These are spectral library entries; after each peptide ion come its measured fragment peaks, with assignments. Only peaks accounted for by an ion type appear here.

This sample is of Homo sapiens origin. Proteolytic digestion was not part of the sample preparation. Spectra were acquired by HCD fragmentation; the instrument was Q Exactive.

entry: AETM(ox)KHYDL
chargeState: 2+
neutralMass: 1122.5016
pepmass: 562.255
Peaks
84.04; 12 Imm-E-H2O
84.08; 100 Imm-K-NH3
86.10; 58 Imm-L/I
101.11; 11 Imm-K
102.06; 19 Imm-E
110.07; 41 Imm-H
132.10; 22 y1
136.08; 31 Imm-Y
173.09; 58 a2
201.09; 53 b2
229.12; 21 y2-H2O
247.13; 16 y2
430.22; 14 y7-CH4SO²⁺
462.22; 34 y7²⁺
496.71; 44 b8²⁺
517.73; 12 y8-H2O²⁺
530.26; 38 prec-CH4SO²⁺
547.25; 13 y4
553.25; 67 prec-H2O²⁺
553.75; 15 prec-NH3²⁺
675.35; 10 y5
696.31; 22 b6-H2O
859.43; 14 y7-CH4SO
923.43; 23 y7
//
Confidence: 90%

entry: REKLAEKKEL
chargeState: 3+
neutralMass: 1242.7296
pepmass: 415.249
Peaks
86.10; 100 Imm-L/I
102.06; 17 Imm-E
112.09; 12 Imm-R-NH3
132.10; 27 y1
243.13; 8 y2-H2O
255.16; 9 b4-H2O²⁺
264.17; 11 b4²⁺
286.15; 20 b2
299.69; 19 b5²⁺
409.25; 10 prec-H2O³⁺
409.58; 16 prec-NH3³⁺
428.26; 6 b7²⁺
492.30; 10 b8²⁺
547.82; 8 b9-H2O²⁺
556.83; 10 b9²⁺
646.37; 10 y5
717.42; 8 y6
//
Confidence: 95%

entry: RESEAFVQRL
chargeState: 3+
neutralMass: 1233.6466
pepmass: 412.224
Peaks
86.10; 100 Imm-L/I
101.07; 4 Imm-Q
102.06; 10 Imm-E
120.08; 76 Imm-F
132.10; 20 y1
258.17; 3 y4²⁺
286.15; 4 b2
288.20; 4 y2
373.18; 4 b3
399.24; 6 y3-NH3
416.26; 37 y3
474.23; 5 b8²⁺
502.23; 27 b4
515.33; 40 y4
545.27; 9 a5
573.26; 37 b5
662.40; 14 y5
692.34; 6 a6
720.33; 17 b6
//
Confidence: 99%

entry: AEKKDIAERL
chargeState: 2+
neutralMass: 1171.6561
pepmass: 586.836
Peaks
84.05; 18 Imm-E-H2O
84.08; 99 Imm-K-NH3
86.10; 90 Imm-L/I
102.06; 26 Imm-E
132.10; 42 y1
173.09; 50 a2
201.09; 37 b2
486.80; 100 y8²⁺
488.29; 18 y4
572.31; 16 b5
577.83; 69 prec-H2O²⁺
578.33; 96 prec-H2O²⁺ isotope
601.37; 40 y5
716.40; 80 y6
844.49; 80 y7
972.58; 16 y8
//
Confidence: 99%